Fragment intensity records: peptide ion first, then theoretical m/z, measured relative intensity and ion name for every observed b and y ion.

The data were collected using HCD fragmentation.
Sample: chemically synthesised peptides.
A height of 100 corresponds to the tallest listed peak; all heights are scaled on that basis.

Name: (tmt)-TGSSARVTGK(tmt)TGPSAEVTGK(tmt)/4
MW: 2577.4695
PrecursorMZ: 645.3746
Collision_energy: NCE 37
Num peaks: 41
267.676 5 y3(2+)
331.218 4 b1
376.276 12 y1
395.224 12 b6(2+)
417.250 2 y6(2+)
433.297 46 y2
468.617 2 b10(3+)
475.271 2 b3
502.300 3 b11(3+)
521.307 8 b12(3+)
534.345 81 y3
553.658 2 b13(3+)
562.303 5 b4
582.669 13 b14(3+)
597.352 11 y14(3+)
606.348 17 b15(3+)
633.413 30 y4
649.362 100 b16(3+)
673.065 14 y16(3+)
682.385 36 b17(3+)
716.067 16 b18(3+)
735.074 4 b19(3+)
750.094 5 y19(3+)
752.946 2 b11(2+)
762.456 14 y5
781.457 5 b12(2+)
795.467 5 y12(2+)
833.493 7 y6
845.991 6 y13(2+)
873.499 4 b14(2+)
895.525 15 y14(2+)
909.018 6 b15(2+)
920.525 4 y7
973.539 23 b16(2+)
1017.578 4 y8
1023.073 4 b17(2+)
1046.579 2 b9
1073.597 2 b18(2+)
1074.599 4 y9
1102.108 1 b19(2+)
1175.647 1 y10

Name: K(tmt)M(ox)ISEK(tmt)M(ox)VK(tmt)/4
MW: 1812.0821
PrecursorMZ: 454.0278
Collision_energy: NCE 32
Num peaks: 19
253.154 8 b2(2+)
309.696 10 b3(2+)
311.693 3 y3(2+)
353.212 5 b4(2+)
376.276 100 y1
397.911 25 b6(3+)
417.733 3 b5(2+)
446.922 16 b7(3+)
475.344 37 y2
479.945 5 b8(3+)
490.322 48 y4(2+)
505.301 15 b2
554.844 48 y5(2+)
596.362 12 b6(2+)
598.360 55 y6(2+)
618.385 4 b3
622.380 15 y3
654.902 7 y7(2+)
669.880 3 b7(2+)

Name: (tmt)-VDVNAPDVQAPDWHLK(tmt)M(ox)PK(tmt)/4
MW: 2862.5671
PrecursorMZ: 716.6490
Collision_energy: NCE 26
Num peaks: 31
409.926 2 y6(3+)
444.266 3 b2
471.953 9 y7(3+)
473.328 7 y2
489.315 7 y4(2+)
542.646 35 y9(3+)
545.857 4 y5(2+)
566.325 11 y10(3+)
609.011 6 y11(3+)
614.386 7 y6(2+)
642.034 11 y12(3+)
657.377 18 b4
707.426 10 y7(2+)
712.727 22 y14(3+)
728.414 63 b5
736.406 5 y15(3+)
748.744 4 b16(3+)
764.939 3 y8(2+)
797.756 6 b17(3+)
807.444 1 y17(3+)
813.466 100 y9(2+)
848.984 33 y10(2+)
887.442 2 b14(2+)
913.013 19 y11(2+)
940.494 19 b7
962.548 4 y12(2+)
1020.061 2 y13(2+)
1039.562 9 b8
1068.587 5 y14(2+)
1167.621 3 b9
1238.658 6 b10

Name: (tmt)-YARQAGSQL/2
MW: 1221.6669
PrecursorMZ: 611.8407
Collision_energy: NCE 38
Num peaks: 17
132.102 11 y1
260.160 13 y2
347.193 6 y3
374.719 14 b4(2+)
393.234 24 b1
410.237 10 b5(2+)
438.748 14 b6(2+)
464.271 15 b2
482.264 36 b7(2+)
546.293 100 b8(2+)
620.372 24 b3
759.411 8 y7
819.467 3 b5
830.448 35 y8
876.489 7 b6
963.521 12 b7
1091.579 4 b8

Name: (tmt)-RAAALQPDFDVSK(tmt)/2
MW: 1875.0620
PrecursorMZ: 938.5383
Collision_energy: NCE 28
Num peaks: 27
376.276 37 y1
386.271 24 b1
420.766 2 b6(2+)
457.308 7 b2
463.308 37 y2
526.806 5 b8(2+)
528.346 2 b3
562.376 90 y3
599.383 7 b4
657.854 15 b10(2+)
677.403 10 y4
707.388 2 b11(2+)
712.467 15 b5
750.904 2 b12(2+)
824.472 73 y5
840.525 29 b6
1036.551 59 y7
1052.605 100 b8
1164.610 5 y8
1199.673 2 b9
1277.694 5 y9
1314.700 85 b10
1348.731 7 y10
1413.769 5 b11
1419.768 7 y11
1490.805 12 y12
1500.801 7 b12

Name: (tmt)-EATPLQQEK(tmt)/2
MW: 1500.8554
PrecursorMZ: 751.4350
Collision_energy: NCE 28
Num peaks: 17
359.213 42 b1
376.276 42 y1
430.250 40 b2
486.290 8 y6(2+)
505.318 16 y2
531.298 100 b3
536.814 5 y7(2+)
633.377 24 y3
741.434 17 b5
761.435 17 y4
869.493 12 b6
874.520 4 y5
971.572 74 y6
997.552 6 b7
1072.620 15 y7
1126.594 12 b8
1143.657 13 y8